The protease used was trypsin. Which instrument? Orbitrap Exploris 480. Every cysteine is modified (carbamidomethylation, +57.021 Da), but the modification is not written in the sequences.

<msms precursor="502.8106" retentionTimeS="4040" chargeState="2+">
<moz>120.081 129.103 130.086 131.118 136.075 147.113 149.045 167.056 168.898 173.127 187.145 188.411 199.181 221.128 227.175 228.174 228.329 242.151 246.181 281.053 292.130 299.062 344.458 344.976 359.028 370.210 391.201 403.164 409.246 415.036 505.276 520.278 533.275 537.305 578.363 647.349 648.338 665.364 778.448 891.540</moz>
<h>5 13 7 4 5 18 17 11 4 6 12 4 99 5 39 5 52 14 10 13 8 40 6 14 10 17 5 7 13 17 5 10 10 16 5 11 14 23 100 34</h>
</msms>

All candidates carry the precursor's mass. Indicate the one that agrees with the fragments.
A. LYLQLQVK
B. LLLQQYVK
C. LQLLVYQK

B fits best.

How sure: 99%
Assigned peaks:
147.113  y1+
246.181  y2+
409.246  y3+
537.305  y4+
665.364  y5+
778.448  y6+
891.540  y7+
227.175  b2+
129.103  y1-H2O+
130.086  y1-NH3+
520.278  y4-NH3+
648.338  y5-NH3+
578.363  b5-H2O+
199.181  a2+
242.151  LQ internal
292.130  QY internal
370.210  LQQ internal
391.201  QYV internal
533.275  LQQY internal
136.075  imm Y